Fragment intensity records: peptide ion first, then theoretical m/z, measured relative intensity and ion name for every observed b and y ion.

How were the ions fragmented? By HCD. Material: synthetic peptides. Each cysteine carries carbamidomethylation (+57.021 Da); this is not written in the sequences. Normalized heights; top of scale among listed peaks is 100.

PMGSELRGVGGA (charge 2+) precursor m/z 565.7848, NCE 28
147.076 5.1 = y2
204.098 5.0 = y3
229.101 27.0 = b2
286.122 6.5 = b3
360.188 1.2 = y5
373.154 2.0 = b4
423.227 1.2 = y9++
451.738 1.3 = y10++
464.239 9.2 = b9++
492.750 3.4 = b10++
502.197 4.1 = b5
516.289 3.9 = y6
517.258 2.7 = y11++
521.261 2.4 = b11++
615.281 0.8 = b6
629.373 13.5 = y7
758.416 8.0 = y8
845.448 10.2 = y9
902.469 100.0 = y10
927.472 3.0 = b9
984.493 1.1 = b10
1033.510 45.0 = y11

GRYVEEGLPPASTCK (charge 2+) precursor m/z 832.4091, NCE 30
147.113 5.4 = y1
307.143 19.1 = y2
408.191 12.3 = y3
476.262 3.7 = b4
495.223 12.2 = y4
605.304 8.8 = b5
663.313 17.0 = y6
734.347 8.7 = b6
760.366 79.3 = y7
791.368 10.9 = b7
904.452 100.0 = b8
1001.505 5.0 = b9
1169.595 15.9 = b11
1256.627 10.0 = b12

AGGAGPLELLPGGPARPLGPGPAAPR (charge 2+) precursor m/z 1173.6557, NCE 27
175.119 11.8 = y1
272.172 14.6 = y2
653.325 13.2 = b8
665.373 11.4 = y7
722.394 14.9 = y8
734.413 22.7 = y16++
766.409 17.2 = b9
790.955 15.2 = y17++
847.497 100.0 = y18++
879.493 41.4 = b10
932.531 24.2 = y10
1038.073 9.3 = b24++
1045.597 11.0 = y22++
1109.626 57.2 = y24++
1313.744 9.6 = y14
1414.780 16.9 = b16

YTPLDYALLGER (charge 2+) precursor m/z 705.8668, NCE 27
175.119 1.0 = y1
265.118 8.1 = b2
304.162 0.5 = y2
361.183 5.5 = y3
362.171 0.4 = b3
474.267 4.4 = y4
475.255 0.8 = b4
525.285 0.2 = y9++
573.811 100.0 = y10++
587.351 5.4 = y5
590.282 0.4 = b5
624.335 4.8 = y11++
658.388 6.9 = y6
753.345 0.3 = b6
821.452 8.3 = y7
824.383 0.3 = b7
936.479 21.5 = y8
937.467 4.0 = b8
1049.563 6.3 = y9
1050.551 1.4 = b9
1146.615 26.5 = y10
1247.663 0.4 = y11

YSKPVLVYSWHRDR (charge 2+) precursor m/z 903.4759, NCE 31
175.119 100.0 = y1
290.146 7.6 = y2
379.198 12.9 = b3
616.320 7.1 = y9++
714.381 93.4 = y11++
778.428 28.8 = y12++
787.471 7.2 = b7
821.944 9.5 = y13++
856.417 9.2 = y6
1019.481 16.1 = y7
1118.549 6.9 = y8
1231.633 6.6 = y9
1427.754 17.8 = y11
1631.833 83.8 = b13

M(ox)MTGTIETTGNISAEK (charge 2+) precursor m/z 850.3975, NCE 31
147.113 11.7 = y1
276.155 8.9 = y2
279.083 100.0 = b2
347.193 14.4 = y3
380.131 32.7 = b3
434.225 58.6 = y4
437.152 6.7 = b4
538.200 7.6 = b5
547.309 17.3 = y5
661.352 7.4 = y6
718.373 32.2 = y7
819.421 31.4 = y8
920.468 70.8 = y9
1049.511 93.7 = y10
1162.595 51.1 = y11
1263.643 14.8 = y12
1320.664 52.7 = y13
1421.712 37.6 = y14
1552.752 5.6 = y15